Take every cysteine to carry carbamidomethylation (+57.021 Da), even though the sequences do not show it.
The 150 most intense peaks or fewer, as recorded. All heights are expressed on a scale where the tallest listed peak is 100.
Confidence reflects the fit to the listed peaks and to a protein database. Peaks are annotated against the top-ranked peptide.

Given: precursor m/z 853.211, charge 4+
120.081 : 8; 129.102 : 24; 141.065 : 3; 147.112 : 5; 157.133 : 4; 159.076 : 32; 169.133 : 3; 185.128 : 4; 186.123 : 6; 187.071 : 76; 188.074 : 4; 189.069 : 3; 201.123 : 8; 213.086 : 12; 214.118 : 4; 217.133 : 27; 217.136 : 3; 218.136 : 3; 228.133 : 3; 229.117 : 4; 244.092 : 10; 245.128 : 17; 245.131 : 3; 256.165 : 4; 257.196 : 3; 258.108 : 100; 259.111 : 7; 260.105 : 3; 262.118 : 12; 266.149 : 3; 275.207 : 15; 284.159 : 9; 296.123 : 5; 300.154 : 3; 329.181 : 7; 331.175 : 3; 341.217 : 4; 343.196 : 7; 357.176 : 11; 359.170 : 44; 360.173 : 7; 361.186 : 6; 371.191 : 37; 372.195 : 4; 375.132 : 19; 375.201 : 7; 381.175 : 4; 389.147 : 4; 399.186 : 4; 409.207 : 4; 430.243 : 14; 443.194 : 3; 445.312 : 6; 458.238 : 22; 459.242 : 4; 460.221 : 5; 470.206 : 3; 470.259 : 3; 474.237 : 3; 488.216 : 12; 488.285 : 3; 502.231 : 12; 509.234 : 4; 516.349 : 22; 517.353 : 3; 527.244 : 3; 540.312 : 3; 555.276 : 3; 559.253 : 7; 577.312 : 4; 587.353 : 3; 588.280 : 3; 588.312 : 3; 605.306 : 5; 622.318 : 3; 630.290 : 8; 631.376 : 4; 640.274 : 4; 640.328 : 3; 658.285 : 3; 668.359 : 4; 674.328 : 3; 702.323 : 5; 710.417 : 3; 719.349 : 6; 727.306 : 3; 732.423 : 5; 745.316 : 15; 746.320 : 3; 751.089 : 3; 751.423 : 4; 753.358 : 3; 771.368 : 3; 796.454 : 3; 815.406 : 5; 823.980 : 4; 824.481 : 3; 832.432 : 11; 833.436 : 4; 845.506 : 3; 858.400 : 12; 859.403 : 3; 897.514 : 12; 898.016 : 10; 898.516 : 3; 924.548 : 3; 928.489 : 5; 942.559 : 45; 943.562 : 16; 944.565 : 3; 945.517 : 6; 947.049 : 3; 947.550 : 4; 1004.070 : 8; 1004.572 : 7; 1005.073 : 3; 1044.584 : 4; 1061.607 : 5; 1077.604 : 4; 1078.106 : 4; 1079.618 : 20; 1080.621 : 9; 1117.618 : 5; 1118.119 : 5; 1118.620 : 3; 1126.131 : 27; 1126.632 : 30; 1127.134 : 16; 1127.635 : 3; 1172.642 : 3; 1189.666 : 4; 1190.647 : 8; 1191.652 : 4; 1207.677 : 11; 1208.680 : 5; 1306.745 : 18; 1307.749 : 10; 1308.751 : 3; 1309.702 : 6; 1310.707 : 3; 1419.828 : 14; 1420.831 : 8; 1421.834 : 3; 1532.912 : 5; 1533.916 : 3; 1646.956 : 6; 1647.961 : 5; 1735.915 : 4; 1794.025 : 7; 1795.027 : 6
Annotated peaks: imm(F) = 120.081 | y1-H2O = 129.102 | y1 = 147.112 | AL-CO internal = 157.133 | a2 = 159.076 | AL internal = 185.128 | NV-CO internal = 186.123 | b2 = 187.071 | b2 M+1 = 188.074 | MG internal = 189.069 | IS internal = 201.123 | NV internal = 214.118 | PF-CO internal = 217.133 | LM-CO internal = 217.136 | PF-CO internal M+1 = 218.136 | NL internal = 228.133 | DI internal = 229.117 | GAD internal = 244.092 | PF internal = 245.128 | LM internal = 245.131 | AAL internal = 256.165 | y2-H2O = 257.196 | b3 = 258.108 | b3 M+1 = 259.111 | MGA internal = 260.105 | FN internal = 262.118 | y2 = 275.207 | ADI internal = 300.154 | NLL internal = 341.217 | a4 = 343.196 | GADI internal = 357.176 | PFN internal = 359.170 | PFN internal M+1 = 360.173 | FNV internal = 361.186 | b4 = 371.191 | b4 M+1 = 372.195 | MGAD internal = 375.132 | FNL internal = 375.201 | y4 = 445.312 | PFNV internal = 458.238 | PFNV internal M+1 = 459.242 | a5 = 474.237 | FNLL internal = 488.285 | b5 = 502.231 | y5 = 516.349 | y5 M+1 = 517.353 | y10(2+) = 540.312 | PLTDAG internal = 555.276 | b6 = 559.253 | PFNVF internal = 605.306 | b7 = 630.290 | y6 = 631.376 | y13(2+) = 710.417 | PFNVFN internal = 719.349 | b8-H2O = 727.306 | y7 = 732.423 | b8 = 745.316 | b8 M+1 = 746.320 | y20(3+) = 751.089 | y20(3+) M+1 = 751.423 | y15(2+) = 823.980 | y15(2+) M+1 = 824.481 | y8 = 845.506 | b9 = 858.400 | b9 M+1 = 859.403 | y16(2+) = 897.514 | y16(2+) M+1 = 898.016 | y16(2+) M+2 = 898.516 | y9-H2O = 924.548 | y9 = 942.559 | y9 M+1 = 943.562 | y9 M+2 = 944.565 | y17(2+) = 947.049 | y17(2+) M+1 = 947.550 | y18(2+) = 1004.070 | y18(2+) M+1 = 1004.572 | y18(2+) M+2 = 1005.073 | y10-H2O = 1061.607 | y19(2+) = 1077.604 | y19(2+) M+1 = 1078.106 | y10 = 1079.618 | y10 M+1 = 1080.621 | y20-NH3(2+) = 1117.618 | y20-NH3(2+) M+1 = 1118.119 | y20-NH3(2+) M+2 = 1118.620 | y20(2+) = 1126.131 | y20(2+) M+1 = 1126.632 | y20(2+) M+2 = 1127.134 | y20(2+) M+3 = 1127.635 | y11-H2O = 1189.666 | y11-NH3 = 1190.647 | y11-NH3 M+1 = 1191.652 | y11 = 1207.677 | y11 M+1 = 1208.680 | y12 = 1306.745 | y12 M+1 = 1307.749 | y12 M+2 = 1308.751 | y13 = 1419.828 | y13 M+1 = 1420.831 | y13 M+2 = 1421.834 | y14 = 1532.912 | y14 M+1 = 1533.916 | y15 = 1646.956 | y15 M+1 = 1647.961 | y16 = 1794.025 | y16 M+1 = 1795.027
Top hit: DAALMGADISTIPFNVFNLLVQHPLTDAGIKK (high, 99%)
Molecular formula: C155H249N39O45S
Theoretical neutral mass: 3408.8115 Da
Matched intensity: 84%
Bonds covered: 27 of 31
Organism: Kuenenia stuttgartiensis
Precursor neutral mass: 3408.815 Da

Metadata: The study's record names Candidatus Kuenenia stuttgartensis and Candidatus Brocadia sapporoensis. Bead-beating lysis, TCA precipitation, reduction/alkylation, trypsin digestion, HLB desalting, optional ZIC glycopeptide enrichment or in-gel digestion; nanoLC C18 on Q Exactive Plus, DDA top10 (MS2 17K or 140K resolution). Recorded for this sample: material: enrichment culture biomass. Proteins were subjected to digestion with trypsin. Ion dissociation was performed by HCD.